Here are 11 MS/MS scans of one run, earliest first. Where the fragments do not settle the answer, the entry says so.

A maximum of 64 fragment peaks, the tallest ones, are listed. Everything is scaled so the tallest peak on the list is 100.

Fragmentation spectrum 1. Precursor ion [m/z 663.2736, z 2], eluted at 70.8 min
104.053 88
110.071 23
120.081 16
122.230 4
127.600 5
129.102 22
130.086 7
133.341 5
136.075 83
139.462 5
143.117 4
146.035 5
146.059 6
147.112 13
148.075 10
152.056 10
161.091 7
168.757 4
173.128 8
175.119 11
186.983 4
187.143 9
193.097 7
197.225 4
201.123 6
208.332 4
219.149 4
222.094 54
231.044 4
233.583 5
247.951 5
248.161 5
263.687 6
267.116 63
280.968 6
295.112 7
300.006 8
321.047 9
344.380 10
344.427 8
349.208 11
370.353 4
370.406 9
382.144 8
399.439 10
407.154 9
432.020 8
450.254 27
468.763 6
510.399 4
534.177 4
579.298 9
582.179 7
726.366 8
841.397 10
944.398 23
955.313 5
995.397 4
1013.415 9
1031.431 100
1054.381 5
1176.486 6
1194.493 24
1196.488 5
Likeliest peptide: MYSCDFETTTK, probability 0.99
Elemental formula: C56H84N12O21S2
Observed mass: 1324.533 Da
Assignments:
104.053 → imm M
120.081 → imm F
129.102 → y1-H2O
130.086 → y1-NH3
136.075 → imm Y
147.112 → y1
248.161 → y2
267.116 → a2
295.112 → b2
349.208 → y3
382.144 → b3
450.254 → y4
579.298 → y5
582.179 → b5-H2O
726.366 → y6
841.397 → y7
944.398 → y8
1013.415 → y9-H2O
1031.431 → y9
1176.486 → y10-H2O
1194.493 → y10

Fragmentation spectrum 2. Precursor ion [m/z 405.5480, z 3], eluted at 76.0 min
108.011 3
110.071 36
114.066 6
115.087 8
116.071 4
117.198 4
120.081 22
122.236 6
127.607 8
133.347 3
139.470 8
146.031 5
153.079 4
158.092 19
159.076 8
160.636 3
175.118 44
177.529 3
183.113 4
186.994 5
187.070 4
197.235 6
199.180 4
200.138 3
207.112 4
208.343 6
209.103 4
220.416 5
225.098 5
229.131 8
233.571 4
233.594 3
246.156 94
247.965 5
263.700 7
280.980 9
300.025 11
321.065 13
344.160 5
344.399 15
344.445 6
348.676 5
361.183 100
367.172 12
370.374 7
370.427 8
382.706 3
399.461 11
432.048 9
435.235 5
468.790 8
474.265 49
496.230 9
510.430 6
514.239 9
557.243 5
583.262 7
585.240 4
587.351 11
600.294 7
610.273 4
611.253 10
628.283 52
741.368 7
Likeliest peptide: AAHSFNLLDAR, probability 0.99
Elemental formula: C53H83N17O16
Observed mass: 1213.622 Da
Assignments:
110.071 → imm H
115.087 → a2
120.081 → imm F
158.092 → y1-NH3
159.076 → internal DA-CO
175.118 → y1
187.070 → internal DA
209.103 → internal AH
225.098 → internal HS
229.131 → y2-NH3
246.156 → y2
344.160 → y3-NH3
361.183 → y3
367.172 → b4
474.265 → y4
496.230 → b5-H2O
514.239 → b5
587.351 → y5
610.273 → b6-H2O
611.253 → b6-NH3
628.283 → b6
741.368 → b7

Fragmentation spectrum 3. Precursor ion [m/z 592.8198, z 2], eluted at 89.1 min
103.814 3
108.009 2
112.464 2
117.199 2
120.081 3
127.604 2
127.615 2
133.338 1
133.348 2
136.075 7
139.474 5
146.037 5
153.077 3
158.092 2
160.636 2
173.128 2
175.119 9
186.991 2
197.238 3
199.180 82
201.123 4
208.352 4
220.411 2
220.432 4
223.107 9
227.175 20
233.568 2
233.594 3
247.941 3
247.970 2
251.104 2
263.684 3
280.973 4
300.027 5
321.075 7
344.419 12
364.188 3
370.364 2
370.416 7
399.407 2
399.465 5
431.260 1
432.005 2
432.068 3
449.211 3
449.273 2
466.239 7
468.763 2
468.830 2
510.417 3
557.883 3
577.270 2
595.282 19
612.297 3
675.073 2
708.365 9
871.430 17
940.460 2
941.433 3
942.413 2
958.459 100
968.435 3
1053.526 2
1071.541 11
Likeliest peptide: ILSYLEQYR, probability 0.99
Elemental formula: C55H85N13O16
Observed mass: 1183.625 Da
Assignments:
136.075 → imm Y
158.092 → y1-NH3
173.128 → internal LS-CO
175.119 → y1
199.180 → a2
201.123 → internal LS
223.107 → internal SY-CO
227.175 → b2
251.104 → internal SY
364.188 → internal LSY
449.211 → y3-NH3
466.239 → y3
577.270 → y4-H2O
595.282 → y4
708.365 → y5
871.430 → y6
941.433 → y7-NH3
958.459 → y7
1053.526 → y8-H2O
1071.541 → y8

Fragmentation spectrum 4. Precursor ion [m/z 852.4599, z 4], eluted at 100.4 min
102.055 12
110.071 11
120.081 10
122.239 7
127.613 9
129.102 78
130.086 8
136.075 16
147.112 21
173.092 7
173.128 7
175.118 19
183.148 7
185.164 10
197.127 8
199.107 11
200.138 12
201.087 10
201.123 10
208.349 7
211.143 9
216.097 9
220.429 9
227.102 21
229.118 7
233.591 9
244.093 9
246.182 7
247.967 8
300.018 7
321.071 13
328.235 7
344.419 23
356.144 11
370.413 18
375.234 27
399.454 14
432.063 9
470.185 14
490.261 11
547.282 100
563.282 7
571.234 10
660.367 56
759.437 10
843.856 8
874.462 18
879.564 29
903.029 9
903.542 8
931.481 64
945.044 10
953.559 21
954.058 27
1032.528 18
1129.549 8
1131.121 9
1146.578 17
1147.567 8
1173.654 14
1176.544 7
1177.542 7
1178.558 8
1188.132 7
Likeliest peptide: KAKPVLLEPIMKVEVETPEENTGDVIGDLSR, probability 0.99
Elemental formula: C149H252N38O50S
Observed mass: 3405.810 Da
Assignments:
102.055 → imm E
173.128 → internal LS-CO
175.118 → y1
183.148 → internal PI-CO
197.127 → internal PV
199.107 → internal TP
200.138 → b2
201.123 → internal LS
211.143 → internal PI
216.097 → internal NT
227.102 → internal EP
229.118 → internal VE
244.093 → internal EN
328.235 → b3
356.144 → internal PEE
375.234 → y3
470.185 → internal PEEN
490.261 → y4
547.282 → y5
571.234 → internal PEENT
660.367 → y6
759.437 → y7
874.462 → y8
879.564 → b8
903.029 → b16²⁺
931.481 → y9
945.044 → b17-NH3²⁺
953.559 → b17²⁺
954.058 → b17²⁺ iso1
1032.528 → y10
1129.549 → y11-NH3
1131.121 → b20²⁺
1146.578 → y11
1188.132 → b21²⁺

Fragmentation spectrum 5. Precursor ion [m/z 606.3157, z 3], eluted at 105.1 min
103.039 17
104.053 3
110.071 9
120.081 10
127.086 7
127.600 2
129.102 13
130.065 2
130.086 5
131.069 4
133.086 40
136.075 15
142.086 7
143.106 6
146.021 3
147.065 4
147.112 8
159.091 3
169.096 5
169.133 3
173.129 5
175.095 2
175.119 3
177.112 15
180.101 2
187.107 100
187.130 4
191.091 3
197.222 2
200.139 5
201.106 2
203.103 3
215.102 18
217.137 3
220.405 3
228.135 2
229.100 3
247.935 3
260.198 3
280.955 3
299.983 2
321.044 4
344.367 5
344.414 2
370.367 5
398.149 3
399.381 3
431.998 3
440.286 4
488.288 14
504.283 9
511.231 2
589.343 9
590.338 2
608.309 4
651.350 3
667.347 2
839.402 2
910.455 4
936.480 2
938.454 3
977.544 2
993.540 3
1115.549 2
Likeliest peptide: DVLM(ox)EHVNVLYPMLK, probability 0.75; alternatively DVLMEHVNVLYPM(ox)LK, probability 0.15
Observed mass: 1815.925 Da
Assignments under the best match:
104.053 → imm M
110.071 → imm H
129.102 → y1-H2O
130.086 → y1-NH3
136.075 → imm Y
147.112 → y1
187.107 → a2
201.106 → internal PM-CO
215.102 → b2
229.100 → internal PM
260.198 → y2
488.288 → y4
651.350 → y5
977.544 → y8

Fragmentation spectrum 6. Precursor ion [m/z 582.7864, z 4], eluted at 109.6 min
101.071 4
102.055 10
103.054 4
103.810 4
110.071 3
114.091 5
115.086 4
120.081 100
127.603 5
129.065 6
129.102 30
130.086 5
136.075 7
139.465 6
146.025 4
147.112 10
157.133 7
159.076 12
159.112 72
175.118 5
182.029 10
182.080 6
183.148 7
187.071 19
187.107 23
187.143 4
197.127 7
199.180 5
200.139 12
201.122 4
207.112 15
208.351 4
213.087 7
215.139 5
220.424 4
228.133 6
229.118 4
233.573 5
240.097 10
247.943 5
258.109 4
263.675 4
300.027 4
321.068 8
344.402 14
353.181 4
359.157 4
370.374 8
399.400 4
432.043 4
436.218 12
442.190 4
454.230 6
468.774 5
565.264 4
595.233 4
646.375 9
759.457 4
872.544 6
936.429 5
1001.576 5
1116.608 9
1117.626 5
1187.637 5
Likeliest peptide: SVEGSFNSFDAADELIEELKK, probability 0.90
Elemental formula: C102H158N24O38
Observed mass: 2327.116 Da
Assignments:
102.055 → imm E
120.081 → imm F
129.102 → y1-H2O
130.086 → y1-NH3
147.112 → y1
159.076 → internal EG-CO
159.112 → a2
187.071 → internal EG
187.107 → b2
201.122 → internal VE-CO
229.118 → internal VE
258.109 → internal DAA
442.190 → b5-H2O
646.375 → y5
759.457 → y6
872.544 → y7
1001.576 → y8
1116.608 → y9
1187.637 → y10

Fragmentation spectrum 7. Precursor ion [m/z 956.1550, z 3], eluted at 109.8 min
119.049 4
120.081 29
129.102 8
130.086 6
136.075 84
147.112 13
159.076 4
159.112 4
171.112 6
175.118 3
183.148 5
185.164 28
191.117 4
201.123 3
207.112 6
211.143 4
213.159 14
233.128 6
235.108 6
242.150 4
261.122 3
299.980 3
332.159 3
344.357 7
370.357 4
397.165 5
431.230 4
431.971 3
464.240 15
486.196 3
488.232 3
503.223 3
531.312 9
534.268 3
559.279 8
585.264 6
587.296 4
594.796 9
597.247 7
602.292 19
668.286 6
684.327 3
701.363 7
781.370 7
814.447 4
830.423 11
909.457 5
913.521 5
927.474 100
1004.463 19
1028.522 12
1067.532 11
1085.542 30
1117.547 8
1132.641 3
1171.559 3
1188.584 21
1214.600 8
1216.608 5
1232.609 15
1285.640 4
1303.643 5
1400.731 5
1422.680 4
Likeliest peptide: VIPYAGNVVTSDIAYAFGTPPSDAEAIK, probability 0.90
Elemental formula: C131H200N30O42
Observed mass: 2865.443 Da
Assignments:
120.081 → imm F
129.102 → y1-H2O
130.086 → y1-NH3
136.075 → imm Y
147.112 → y1
159.076 → internal GT
183.148 → internal IP-CO
185.164 → a2
201.123 → internal VT
207.112 → internal YA-CO
211.143 → internal IP
213.159 → b2
233.128 → internal PY-CO
235.108 → internal YA
261.122 → internal PY
332.159 → internal PYA
464.240 → y9²⁺
503.223 → internal PYAGN
531.312 → y5
534.268 → y11-H2O²⁺
597.247 → internal PPSDAE
602.292 → internal PYAGNV
814.447 → b8
830.423 → y8
909.457 → y9-H2O
927.474 → y9
1028.522 → y10
1067.532 → y11-H2O
1085.542 → y11
1188.584 → y24-H2O²⁺
1214.600 → y12-H2O
1216.608 → b12
1232.609 → y12
1285.640 → y13-H2O
1303.643 → y13
1400.731 → b14

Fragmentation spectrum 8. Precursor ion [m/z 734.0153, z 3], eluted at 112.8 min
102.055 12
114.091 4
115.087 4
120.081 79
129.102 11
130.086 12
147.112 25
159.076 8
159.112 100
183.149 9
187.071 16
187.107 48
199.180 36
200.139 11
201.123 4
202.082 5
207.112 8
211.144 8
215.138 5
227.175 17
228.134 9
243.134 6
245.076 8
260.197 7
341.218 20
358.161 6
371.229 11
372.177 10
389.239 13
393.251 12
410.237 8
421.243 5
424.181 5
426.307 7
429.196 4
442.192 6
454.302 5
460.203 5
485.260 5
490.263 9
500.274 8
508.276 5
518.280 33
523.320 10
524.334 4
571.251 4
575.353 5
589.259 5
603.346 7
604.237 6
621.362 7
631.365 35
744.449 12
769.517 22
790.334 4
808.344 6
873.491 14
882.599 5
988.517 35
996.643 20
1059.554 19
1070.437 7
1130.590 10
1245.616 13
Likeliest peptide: SVEGSFNSFDAADELIEELK, probability 0.99
Elemental formula: C96H146N22O37
Observed mass: 2199.024 Da
Assignments:
102.055 → imm E
120.081 → imm F
129.102 → y1-H2O
130.086 → y1-NH3
147.112 → y1
159.076 → internal EG-CO
159.112 → a2
187.071 → internal EG
187.107 → b2
199.180 → internal LI-CO
202.082 → internal NS
215.138 → internal EL-CO
227.175 → internal LI
243.134 → internal EL
245.076 → internal DE
260.197 → y2
358.161 → internal DEL
371.229 → y3-H2O
372.177 → internal IEE
389.239 → y3
429.196 → internal ADEL
442.192 → b5-H2O
460.203 → b5
485.260 → internal ELIE
500.274 → y4-H2O
518.280 → y4
589.259 → b6-H2O
631.365 → y5
744.449 → y6
790.334 → b8-H2O
808.344 → b8
873.491 → y7
988.517 → y8
1059.554 → y9
1070.437 → b10
1130.590 → y10
1245.616 → y11

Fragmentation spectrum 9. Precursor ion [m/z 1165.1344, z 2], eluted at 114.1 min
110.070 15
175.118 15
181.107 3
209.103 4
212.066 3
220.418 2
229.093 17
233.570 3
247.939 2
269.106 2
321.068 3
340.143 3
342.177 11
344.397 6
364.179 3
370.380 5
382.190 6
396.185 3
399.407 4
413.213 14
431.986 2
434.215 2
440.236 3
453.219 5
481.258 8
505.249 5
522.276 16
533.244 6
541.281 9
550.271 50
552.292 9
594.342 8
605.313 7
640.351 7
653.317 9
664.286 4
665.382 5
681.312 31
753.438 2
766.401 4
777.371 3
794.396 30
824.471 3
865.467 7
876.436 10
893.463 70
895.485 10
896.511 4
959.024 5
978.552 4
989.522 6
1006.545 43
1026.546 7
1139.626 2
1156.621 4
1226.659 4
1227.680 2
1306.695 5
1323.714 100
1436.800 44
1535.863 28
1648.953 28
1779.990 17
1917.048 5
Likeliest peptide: NNIAHMLVLPSLMAAIVTQHR, probability 0.99
Elemental formula: C102H173N31O27S2
Observed mass: 2328.254 Da
Assignments:
110.070 → imm H
175.118 → y1
181.107 → internal AH-CO
209.103 → internal AH
212.066 → b2-NH3
229.093 → b2
269.106 → internal HM
340.143 → internal AHM
342.177 → b3
382.190 → internal HML
396.185 → b4-NH3
413.213 → b4
440.236 → y3
481.258 → internal HMLV
522.276 → a5
533.244 → b5-NH3
541.281 → y4
550.271 → b5
640.351 → y5
653.317 → a6
664.286 → b6-NH3
681.312 → b6
753.438 → y6
766.401 → a7
777.371 → b7-NH3
794.396 → b7
824.471 → y7
865.467 → a8
876.436 → b8-NH3
893.463 → b8
959.024 → y17²⁺
978.552 → a9
989.522 → b9-NH3
1006.545 → b9
1026.546 → y9
1139.626 → y10
1156.621 → prec-NH3²⁺
1226.659 → y11
1306.695 → y12-NH3
1323.714 → y12
1436.800 → y13
1535.863 → y14
1648.953 → y15
1779.990 → y16
1917.048 → y17

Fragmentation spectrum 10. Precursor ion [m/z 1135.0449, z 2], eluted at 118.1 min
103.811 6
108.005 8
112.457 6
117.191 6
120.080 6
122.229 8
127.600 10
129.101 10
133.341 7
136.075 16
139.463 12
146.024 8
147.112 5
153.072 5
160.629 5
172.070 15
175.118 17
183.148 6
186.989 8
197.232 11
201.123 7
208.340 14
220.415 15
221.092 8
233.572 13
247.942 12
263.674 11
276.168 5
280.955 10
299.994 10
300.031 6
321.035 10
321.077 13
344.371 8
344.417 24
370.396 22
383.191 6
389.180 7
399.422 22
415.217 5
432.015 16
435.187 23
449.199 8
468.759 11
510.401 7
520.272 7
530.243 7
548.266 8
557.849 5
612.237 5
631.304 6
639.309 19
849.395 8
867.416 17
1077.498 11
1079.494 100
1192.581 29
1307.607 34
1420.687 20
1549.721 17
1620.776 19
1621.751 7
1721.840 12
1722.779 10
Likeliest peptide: YGVDLTAEIDIPDLDSFETR, probability 0.99
Elemental formula: C100H153N23O37
Observed mass: 2268.075 Da
Assignments:
120.080 → imm F
136.075 → imm Y
175.118 → y1
221.092 → b2
276.168 → y2
415.217 → internal LTAE
435.187 → b4
520.272 → a5
548.266 → b5
631.304 → b6-H2O
639.309 → y5
849.395 → b8
867.416 → y7
1077.498 → b10
1079.494 → y9
1192.581 → y10
1307.607 → y11
1420.687 → y12
1549.721 → y13
1620.776 → y14
1721.840 → y15

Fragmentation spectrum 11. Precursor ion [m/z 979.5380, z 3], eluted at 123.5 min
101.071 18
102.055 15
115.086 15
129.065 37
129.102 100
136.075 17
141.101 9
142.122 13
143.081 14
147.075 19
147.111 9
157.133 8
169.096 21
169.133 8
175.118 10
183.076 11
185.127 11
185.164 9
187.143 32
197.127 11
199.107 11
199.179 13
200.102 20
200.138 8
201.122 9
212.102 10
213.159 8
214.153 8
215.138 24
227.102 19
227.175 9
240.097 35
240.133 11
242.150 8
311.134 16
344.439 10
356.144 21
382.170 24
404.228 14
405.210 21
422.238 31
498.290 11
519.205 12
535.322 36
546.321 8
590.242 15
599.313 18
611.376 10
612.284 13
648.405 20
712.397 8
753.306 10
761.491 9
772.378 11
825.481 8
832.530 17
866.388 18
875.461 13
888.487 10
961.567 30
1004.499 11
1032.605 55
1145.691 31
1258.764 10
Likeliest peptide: ITPEEYAYIKNDIQIIAEALLIQFK, probability 0.90
Elemental formula: C138H218N30O40
Observed mass: 2935.592 Da
Assignments:
101.071 → imm Q
102.055 → imm E
129.102 → y1-H2O
136.075 → imm Y
147.111 → y1
187.143 → a2
197.127 → b2-H2O
215.138 → b2
356.144 → internal PEE
404.228 → y3-H2O
405.210 → y3-NH3
422.238 → y3
519.205 → internal PEEY
535.322 → y4
590.242 → internal PEEYA
648.405 → y5
753.306 → internal PEEYAY
761.491 → y6
832.530 → y7
961.567 → y8
1032.605 → y9
1145.691 → y10
1258.764 → y11

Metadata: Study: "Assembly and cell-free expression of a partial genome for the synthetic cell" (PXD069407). A multicistronic plasmid carrying several genes relevant to a synthetic cell, forming a partial minimal genome, was expressed in the recombinant PURE cell-free system. The sample: material: cell-free expression reaction (PURE system); time: 16 h at 37 °C; extract: tryptic digest. The sample was digested using trypsin. The instrument in this experiment was Q Exactive.